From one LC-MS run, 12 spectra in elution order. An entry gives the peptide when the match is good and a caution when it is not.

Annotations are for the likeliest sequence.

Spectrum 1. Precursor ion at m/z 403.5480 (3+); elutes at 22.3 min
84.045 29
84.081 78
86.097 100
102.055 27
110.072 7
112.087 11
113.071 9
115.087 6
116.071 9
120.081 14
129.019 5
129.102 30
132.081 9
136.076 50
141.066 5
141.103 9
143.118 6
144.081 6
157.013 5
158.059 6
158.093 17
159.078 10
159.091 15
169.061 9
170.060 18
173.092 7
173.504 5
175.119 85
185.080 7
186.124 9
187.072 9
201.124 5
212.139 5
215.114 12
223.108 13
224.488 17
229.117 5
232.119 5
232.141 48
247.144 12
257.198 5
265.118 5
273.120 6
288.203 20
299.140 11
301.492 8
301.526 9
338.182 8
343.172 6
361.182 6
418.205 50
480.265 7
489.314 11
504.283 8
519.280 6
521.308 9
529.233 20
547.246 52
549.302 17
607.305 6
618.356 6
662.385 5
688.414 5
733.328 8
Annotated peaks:
175.119	y1
232.141	y2
361.182	y3
418.205	y4
547.246	y5
186.124	b1
549.302	b4
662.385	b5
158.093	y1-NH3
215.114	y2-NH3
343.172	y3-H2O
529.233	y5-H2O
265.118	y5-H2O^2
257.198	a2
521.308	a4
159.078	int. EG-CO
169.061	int. EG-H2O
187.072	int. EG
201.124	int. VT
84.045	imm. E-H2O
84.081	imm. K-NH3
86.097	imm. L/I
102.055	imm. E
112.087	imm. R-NH3
136.076	imm. Y
Peptide: [Carbamidomethyl]-KVTYIEGEGR
Estimated confidence: 0.40
Close rivals: K[Carbamidomethyl]VTYIEGEGR, probability 0.35
The peaks do not settle the modification site.

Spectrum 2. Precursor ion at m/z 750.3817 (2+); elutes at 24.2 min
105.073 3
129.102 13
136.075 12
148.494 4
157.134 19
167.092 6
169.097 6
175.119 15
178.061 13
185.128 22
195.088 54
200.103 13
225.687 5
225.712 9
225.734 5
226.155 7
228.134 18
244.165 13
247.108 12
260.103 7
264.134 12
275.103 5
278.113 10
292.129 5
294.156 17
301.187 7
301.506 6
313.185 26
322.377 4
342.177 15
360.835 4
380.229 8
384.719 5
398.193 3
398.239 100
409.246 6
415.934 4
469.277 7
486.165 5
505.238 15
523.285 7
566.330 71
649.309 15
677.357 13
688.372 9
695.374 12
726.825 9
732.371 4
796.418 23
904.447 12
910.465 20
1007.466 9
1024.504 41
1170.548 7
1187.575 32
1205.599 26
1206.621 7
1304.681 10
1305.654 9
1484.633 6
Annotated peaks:
244.165	y2
301.187	y3
398.239	y4
469.277	y5
566.330	y6
695.374	y7
796.418	y8
910.465	y9
1024.504	y10
1187.575	y11
185.128	b2
313.185	b3
129.102	y1-H2O
226.155	y2-H2O
380.229	y4-H2O
677.357	y7-H2O
1170.548	y11-NH3
649.309	y12-H2O^2
157.134	a2
169.097	int. PA
200.103	int. AQ
264.134	int. QY-CO
278.113	int. YN
292.129	int. QY
136.075	imm. Y
Peptide: IAQYNNTEPAPGPK
Estimated confidence: 0.99

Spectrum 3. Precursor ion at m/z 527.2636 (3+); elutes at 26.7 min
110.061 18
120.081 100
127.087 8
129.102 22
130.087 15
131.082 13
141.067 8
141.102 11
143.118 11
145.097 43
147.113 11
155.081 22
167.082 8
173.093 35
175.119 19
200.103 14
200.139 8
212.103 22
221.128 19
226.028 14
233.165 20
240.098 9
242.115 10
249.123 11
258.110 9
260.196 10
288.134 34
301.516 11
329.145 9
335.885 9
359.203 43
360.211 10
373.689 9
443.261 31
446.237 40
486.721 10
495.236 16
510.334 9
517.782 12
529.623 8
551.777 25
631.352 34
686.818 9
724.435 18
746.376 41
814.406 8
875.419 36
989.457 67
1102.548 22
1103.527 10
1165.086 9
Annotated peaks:
175.119	y1
359.203	y3
446.237	y4
631.352	y5
746.376	y6
373.689	y6^2
875.419	y7
989.457	y8
495.236	y8^2
1102.548	y9
551.777	y9^2
173.093	b2
486.721	y8-NH3^2
155.081	b2-H2O
212.103	b3-H2O
145.097	a2
221.128	int. TF-CO
249.123	int. TF
120.081	imm. F
Peptide: ATGTFLNEDK[Carbamidomethyl]SPSR
Estimated confidence: 0.75

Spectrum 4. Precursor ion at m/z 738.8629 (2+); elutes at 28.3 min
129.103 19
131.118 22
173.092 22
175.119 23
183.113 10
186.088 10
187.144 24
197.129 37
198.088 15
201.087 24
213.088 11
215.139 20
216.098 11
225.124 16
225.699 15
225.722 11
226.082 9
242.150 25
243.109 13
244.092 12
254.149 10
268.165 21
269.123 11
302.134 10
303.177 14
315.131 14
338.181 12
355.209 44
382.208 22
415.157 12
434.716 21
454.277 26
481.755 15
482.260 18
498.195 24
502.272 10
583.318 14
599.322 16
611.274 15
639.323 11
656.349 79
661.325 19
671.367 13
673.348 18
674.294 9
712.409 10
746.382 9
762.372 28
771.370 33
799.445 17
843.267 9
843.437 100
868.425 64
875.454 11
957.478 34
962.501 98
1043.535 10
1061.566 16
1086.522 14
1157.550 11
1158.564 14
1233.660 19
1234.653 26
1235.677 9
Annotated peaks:
175.119	y1
303.177	y3
661.325	y7
762.372	y8
875.454	y9
962.501	y10
481.755	y10^2
1061.566	y11
415.157	b5
1043.535	y11-H2O
482.260	y10^2+i
Peptide: DGGGQVSLTGTAEAGR isolated at M+1
Estimated confidence: 0.90

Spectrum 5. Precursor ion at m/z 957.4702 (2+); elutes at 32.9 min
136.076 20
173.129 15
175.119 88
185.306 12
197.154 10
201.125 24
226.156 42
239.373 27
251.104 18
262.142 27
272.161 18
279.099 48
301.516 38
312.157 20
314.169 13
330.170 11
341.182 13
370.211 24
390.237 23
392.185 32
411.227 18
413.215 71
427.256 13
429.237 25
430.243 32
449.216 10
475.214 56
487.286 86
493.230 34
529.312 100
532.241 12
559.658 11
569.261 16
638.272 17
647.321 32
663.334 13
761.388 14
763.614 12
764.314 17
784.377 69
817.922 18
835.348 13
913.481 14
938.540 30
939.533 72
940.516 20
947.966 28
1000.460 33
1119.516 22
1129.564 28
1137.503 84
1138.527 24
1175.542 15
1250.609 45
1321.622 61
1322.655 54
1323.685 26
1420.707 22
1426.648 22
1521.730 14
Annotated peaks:
262.142	y2
390.237	y3
487.286	y4
647.321	y5
784.377	y6
1000.460	y8
1137.503	y9
569.261	y9^2
1250.609	y10
1321.622	y11
1420.707	y12
1521.730	y13
761.388	y13^2
817.922	y14^2
279.099	b2
392.185	b3
493.230	b4
663.334	b6
913.481	b8
1129.564	b10
1426.648	b12
1119.516	y9-H2O
475.214	b4-H2O
251.104	a2
947.966	prec-H2O^2
173.129	int. TV-CO
201.125	int. TV
226.156	int. PK
272.161	int. TVA
312.157	int. DIT-H2O
330.170	int. DIT
341.182	int. PKD
429.237	int. DITV
136.076	imm. Y
Peptide: YDITVALHTDHC[Carbamidomethyl]PKDK isolated at M+1
Estimated confidence: 0.99

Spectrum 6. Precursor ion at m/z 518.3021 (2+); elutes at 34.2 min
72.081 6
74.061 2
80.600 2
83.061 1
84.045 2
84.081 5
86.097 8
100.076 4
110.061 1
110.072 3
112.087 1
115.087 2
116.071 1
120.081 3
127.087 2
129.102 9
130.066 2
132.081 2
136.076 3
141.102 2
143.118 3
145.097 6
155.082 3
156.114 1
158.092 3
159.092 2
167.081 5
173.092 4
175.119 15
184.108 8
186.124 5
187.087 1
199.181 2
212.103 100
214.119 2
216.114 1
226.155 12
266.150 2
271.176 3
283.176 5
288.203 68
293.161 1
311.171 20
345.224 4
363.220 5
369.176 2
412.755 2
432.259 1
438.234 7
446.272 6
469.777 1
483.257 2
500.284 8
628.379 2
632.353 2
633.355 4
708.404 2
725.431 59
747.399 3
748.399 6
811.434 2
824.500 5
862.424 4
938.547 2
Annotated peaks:
175.119	y1
288.203	y2
500.284	y4
628.379	y5
725.431	y6
363.220	y6^2
824.500	y7
412.755	y7^2
938.547	y8
469.777	y8^2
212.103	b2
311.171	b3
748.399	b7
158.092	y1-NH3
271.176	y2-NH3
483.257	y4-NH3
708.404	y6-NH3
293.161	b3-H2O
184.108	a2
283.176	a3
186.124	int. NV-CO
214.119	int. NV
226.155	int. PK
438.234	int. PKPD
72.081	imm. V
84.081	imm. K-NH3
86.097	imm. L/I
112.087	imm. R-NH3
Peptide: PNVPKPDLR
Estimated confidence: 0.99

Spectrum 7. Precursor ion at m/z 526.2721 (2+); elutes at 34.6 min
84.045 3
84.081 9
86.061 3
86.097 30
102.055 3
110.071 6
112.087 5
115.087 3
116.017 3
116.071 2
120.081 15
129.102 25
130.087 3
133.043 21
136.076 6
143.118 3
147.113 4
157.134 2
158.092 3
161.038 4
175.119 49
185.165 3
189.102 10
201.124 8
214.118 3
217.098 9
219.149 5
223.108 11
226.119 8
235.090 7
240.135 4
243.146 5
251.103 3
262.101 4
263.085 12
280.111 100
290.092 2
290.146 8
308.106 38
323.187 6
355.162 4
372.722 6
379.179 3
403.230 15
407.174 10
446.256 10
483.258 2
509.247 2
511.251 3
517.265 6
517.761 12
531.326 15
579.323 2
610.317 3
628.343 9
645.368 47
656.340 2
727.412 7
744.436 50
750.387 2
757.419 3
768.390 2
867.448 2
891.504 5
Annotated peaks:
175.119	y1
290.146	y2
403.230	y3
531.326	y4
645.368	y5
323.187	y5^2
744.436	y6
372.722	y6^2
891.504	y7
446.256	y7^2
308.106	b2
407.174	b3
158.092	y1-NH3
628.343	y5-NH3
727.412	y6-NH3
290.092	b2-H2O
133.043	a1
280.111	a2
379.179	a3
517.265	prec-H2O^2
517.761	prec-NH3^2
214.118	int. VN
243.146	int. NK
84.081	imm. K-NH3
86.097	imm. L/I
112.087	imm. R-NH3
120.081	imm. F
Peptide: C[Carbamidomethyl]FVNKLDR
Estimated confidence: 0.99

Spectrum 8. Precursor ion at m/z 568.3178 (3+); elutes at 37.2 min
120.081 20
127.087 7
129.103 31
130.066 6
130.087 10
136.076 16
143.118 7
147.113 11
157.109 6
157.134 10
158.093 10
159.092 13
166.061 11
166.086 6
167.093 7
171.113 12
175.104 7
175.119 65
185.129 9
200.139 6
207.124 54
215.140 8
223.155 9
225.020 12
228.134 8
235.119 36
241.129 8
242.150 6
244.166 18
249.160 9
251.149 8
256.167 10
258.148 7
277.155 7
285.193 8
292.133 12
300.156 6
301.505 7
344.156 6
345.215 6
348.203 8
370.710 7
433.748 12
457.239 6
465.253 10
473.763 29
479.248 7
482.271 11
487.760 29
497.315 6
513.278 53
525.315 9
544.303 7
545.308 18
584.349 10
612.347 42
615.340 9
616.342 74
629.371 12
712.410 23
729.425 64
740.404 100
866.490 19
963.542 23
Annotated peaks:
175.119	y1
545.308	y5
616.342	y6
729.425	y7
866.490	y8
433.748	y8^2
963.542	y9
482.271	y9^2
513.278	b4
612.347	b5
740.404	b6
370.710	b6^2
487.760	b8^2
544.303	b9^2
615.340	b11^2
157.109	y1-H2O
158.093	y1-NH3
344.156	y3-NH3
457.239	y4-NH3
300.156	y6-NH3^2
712.410	y7-NH3
473.763	y9-NH3^2
479.248	b8-NH3^2
584.349	a5
143.118	int. LG-CO
157.134	int. LA-CO
171.113	int. LG
185.129	int. LA
200.139	int. VQ-CO
207.124	int. PH-CO
223.155	int. HL-CO
228.134	int. VQ
235.119	int. PH
251.149	int. HL
256.167	int. LAA
348.203	int. PHL
Peptide: [Carbamidomethyl]-RLGEVQPHLAALADR
Estimated confidence: 0.55
Close rivals: RLGE[Carbamidomethyl]VQPHLAALADR, probability 0.20
The peaks do not settle the modification site.

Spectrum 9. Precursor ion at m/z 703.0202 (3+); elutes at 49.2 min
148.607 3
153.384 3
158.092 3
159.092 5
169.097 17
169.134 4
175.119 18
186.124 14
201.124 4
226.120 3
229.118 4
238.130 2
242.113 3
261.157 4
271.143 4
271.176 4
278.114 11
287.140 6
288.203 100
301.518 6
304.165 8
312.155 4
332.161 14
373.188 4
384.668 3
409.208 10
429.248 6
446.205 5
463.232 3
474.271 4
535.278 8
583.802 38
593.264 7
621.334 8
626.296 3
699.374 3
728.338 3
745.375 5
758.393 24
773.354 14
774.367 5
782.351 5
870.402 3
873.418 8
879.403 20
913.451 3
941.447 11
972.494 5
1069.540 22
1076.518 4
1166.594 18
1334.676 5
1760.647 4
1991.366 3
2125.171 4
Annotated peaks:
175.119	y1
288.203	y2
474.271	y4
621.334	y5
758.393	y6
873.418	y7
972.494	y8
1069.540	y9
535.278	y9^2
1166.594	y10
583.802	y10^2
1334.676	y12
463.232	b4
626.296	b5
773.354	b6
870.402	b7
941.447	b8
158.092	y1-NH3
271.176	y2-NH3
332.161	b2-NH3
446.205	b4-NH3
913.451	a8
169.097	int. PA
186.124	int. KG
201.124	int. DL-CO
229.118	int. DL
278.114	int. GGY
312.155	int. PVD
409.208	int. PPVD
Peptide: [Carbamidomethyl]-YKGGYFPAPPVDHFADLR
Estimated confidence: 0.60
Close rivals: YK[Carbamidomethyl]GGYFPAPPVDHFADLR, probability 0.10
The peaks do not settle the modification site.

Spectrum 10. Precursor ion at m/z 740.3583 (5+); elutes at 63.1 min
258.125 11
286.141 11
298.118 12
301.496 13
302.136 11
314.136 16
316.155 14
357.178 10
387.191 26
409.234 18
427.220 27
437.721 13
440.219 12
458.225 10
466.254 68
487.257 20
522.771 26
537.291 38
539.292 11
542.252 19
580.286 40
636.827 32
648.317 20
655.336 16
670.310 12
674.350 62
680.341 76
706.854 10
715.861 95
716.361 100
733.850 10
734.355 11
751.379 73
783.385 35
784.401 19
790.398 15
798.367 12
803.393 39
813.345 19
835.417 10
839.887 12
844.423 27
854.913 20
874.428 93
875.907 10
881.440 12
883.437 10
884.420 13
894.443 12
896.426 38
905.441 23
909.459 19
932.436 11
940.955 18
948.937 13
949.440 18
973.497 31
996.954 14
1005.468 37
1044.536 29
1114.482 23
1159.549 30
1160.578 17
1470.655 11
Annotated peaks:
409.234	y3
466.254	y4
537.291	y5
674.350	y6
803.393	y7
874.428	y8
437.721	y8^2
973.497	y9
487.257	y9^2
1044.536	y10
522.771	y10^2
1159.549	y11
580.286	y11^2
387.191	y11^3
636.827	y12^2
680.341	y13^2
715.861	y14^2
751.379	y15^2
844.423	y16^2
427.220	b4
655.336	b6
783.385	b7
790.398	b14^2
854.913	b15^2
905.441	b16^2
940.955	b17^2
1005.468	b18^2
706.854	y14-H2O^2
835.417	y16-H2O^2
896.426	b16-H2O^2
932.436	b17-NH3^2
996.954	b18-NH3^2
258.125	int. WA
286.141	int. DAV
302.136	int. ETA
314.136	int. PSE
357.178	int. LDQ
670.310	int. PSELDQ
716.361	y14^2+i
Peptide: LPSELDQLPDRDAEETAEWAASLDAVAEHAGPHR isolated at M+1
Estimated confidence: 0.99

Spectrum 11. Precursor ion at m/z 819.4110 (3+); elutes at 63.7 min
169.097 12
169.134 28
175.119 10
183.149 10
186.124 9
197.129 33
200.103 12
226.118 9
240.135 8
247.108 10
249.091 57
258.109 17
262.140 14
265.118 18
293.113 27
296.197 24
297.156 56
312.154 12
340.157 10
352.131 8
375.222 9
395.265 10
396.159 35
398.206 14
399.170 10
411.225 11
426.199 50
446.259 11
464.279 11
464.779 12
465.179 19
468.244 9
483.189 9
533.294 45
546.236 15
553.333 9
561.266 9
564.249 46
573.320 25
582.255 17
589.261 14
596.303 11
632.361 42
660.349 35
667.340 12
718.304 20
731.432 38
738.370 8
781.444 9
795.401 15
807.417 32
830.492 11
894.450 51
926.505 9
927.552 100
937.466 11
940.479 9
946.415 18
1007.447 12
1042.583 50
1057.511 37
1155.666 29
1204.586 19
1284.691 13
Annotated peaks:
262.140	y2
375.222	y3
446.259	y4
533.294	y5
632.361	y6
731.432	y7
830.492	y8
927.552	y9
464.279	y9^2
1042.583	y10
1155.666	y11
1284.691	y12
249.091	b2
396.159	b3
483.189	b4
582.255	b5
1007.447	b9
465.179	b4-H2O
564.249	b5-H2O
169.097	int. PA
169.134	int. VP-CO
197.129	int. VP
200.103	int. AQ
258.109	int. QE
265.118	int. EY-CO
293.113	int. EY
296.197	int. PVV
297.156	int. PAQ
312.154	int. DPV
395.265	int. PVVV
411.225	int. DPVV
426.199	int. PAQE
553.333	int. PVVVSA
589.261	int. PAQEY
718.304	int. PAQEYE
464.779	y9^2+i
Peptide: M[Oxidation]TFSVPAQEYELDPVVVSALDK isolated at M+2
Estimated confidence: 0.99

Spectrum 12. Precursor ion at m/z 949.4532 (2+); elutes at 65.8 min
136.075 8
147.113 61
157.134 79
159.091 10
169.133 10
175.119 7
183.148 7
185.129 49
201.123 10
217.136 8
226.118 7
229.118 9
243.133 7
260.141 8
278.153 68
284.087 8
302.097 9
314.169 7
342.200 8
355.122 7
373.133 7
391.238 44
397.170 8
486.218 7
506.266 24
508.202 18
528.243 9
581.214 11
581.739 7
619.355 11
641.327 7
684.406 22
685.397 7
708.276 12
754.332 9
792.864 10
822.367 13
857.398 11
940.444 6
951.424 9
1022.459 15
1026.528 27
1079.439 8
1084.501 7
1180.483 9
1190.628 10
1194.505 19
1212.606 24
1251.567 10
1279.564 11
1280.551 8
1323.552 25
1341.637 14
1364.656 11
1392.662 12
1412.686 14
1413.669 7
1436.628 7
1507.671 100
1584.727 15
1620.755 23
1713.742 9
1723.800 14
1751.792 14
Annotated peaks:
147.113	y1
278.153	y2
391.238	y3
506.266	y4
619.355	y5
1190.628	y10
1341.637	y11
1412.686	y12
1584.727	y14
792.864	y14^2
857.398	y15^2
185.129	b2
314.169	b3
486.218	b5
708.276	b7
1079.439	b10
1180.483	b11
1279.564	b12
1392.662	b13
1507.671	b14
1620.755	b15
1751.792	b16
260.141	y2-H2O
157.134	a2
1251.567	a12
1723.800	a16
940.444	prec-H2O^2
201.123	int. TV
229.118	int. LD
243.133	int. LE
284.087	int. EGD-H2O
302.097	int. EGD
342.200	int. LDL
373.133	int. EGDA
159.091	imm. W
Peptide: ALEGDAEWGQTVLDLMK with a sodium ion in place of a proton (+21.982 Da); the site is not settled
Estimated confidence: 0.90

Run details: In terms of species, the sample is from Streptomyces peucetius subsp. caesius. The protein sample was treated with trypsin for digestion. Mass spectrometer Q Exactive HF, fragmentation HCD.